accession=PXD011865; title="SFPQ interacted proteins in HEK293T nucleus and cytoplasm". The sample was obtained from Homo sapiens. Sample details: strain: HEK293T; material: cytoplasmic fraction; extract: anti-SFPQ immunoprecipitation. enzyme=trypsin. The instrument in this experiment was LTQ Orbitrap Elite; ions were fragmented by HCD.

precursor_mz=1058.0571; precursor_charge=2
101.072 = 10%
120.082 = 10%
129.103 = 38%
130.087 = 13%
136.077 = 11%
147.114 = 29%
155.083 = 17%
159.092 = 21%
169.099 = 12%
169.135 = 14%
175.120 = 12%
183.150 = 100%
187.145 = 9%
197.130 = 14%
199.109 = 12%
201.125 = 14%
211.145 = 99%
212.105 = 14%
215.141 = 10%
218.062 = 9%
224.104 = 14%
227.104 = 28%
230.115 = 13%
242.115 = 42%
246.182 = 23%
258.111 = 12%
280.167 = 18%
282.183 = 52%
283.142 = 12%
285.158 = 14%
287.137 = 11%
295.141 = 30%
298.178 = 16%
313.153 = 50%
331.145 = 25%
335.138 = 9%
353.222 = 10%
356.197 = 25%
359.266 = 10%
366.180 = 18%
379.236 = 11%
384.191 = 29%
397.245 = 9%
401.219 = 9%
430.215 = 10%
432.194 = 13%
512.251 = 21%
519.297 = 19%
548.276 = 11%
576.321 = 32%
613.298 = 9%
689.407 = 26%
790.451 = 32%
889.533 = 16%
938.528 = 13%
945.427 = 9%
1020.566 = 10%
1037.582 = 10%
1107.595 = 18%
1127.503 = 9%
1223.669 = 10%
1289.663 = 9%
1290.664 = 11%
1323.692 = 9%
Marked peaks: y1 +K (147.114), y2 +V (246.182), y3 +L (359.266), y4 +C[+57.0215] (519.297), y5 +G (576.321), y6 +L (689.407), y7 +T (790.451), y8 +V (889.533), y9 +M (1020.566), y10 +S (1107.595), b2 +PL (211.145), b3 +A (282.183), b4 +P (379.236), y1-18 (129.103), y1-17 (130.087), a2 (183.150), int(SAA-18) (212.105), int(PGS-18) (224.104), int(SAA) (230.115), int(PGS) (242.115), int(GSAA) (287.137), int(APGS) (313.153), int(LGC[+57.0215]) (331.145), int(PGSAA) (384.191), int(GC[+57.0215]LV) (430.215), int(NSMV) (432.194), int(PGSAAQ) (512.251), Imm-Q (101.072)
Peptide call: PLAPGSAAQTNSMVTLGC[+57.0215]LVK, probability 99%
Molecular formula: C90H155N25O29S2
Monoisotopic mass: 2114.0864 Da
Precursor mass error: +6.3 ppm
Neutral mass: 2114.100 Da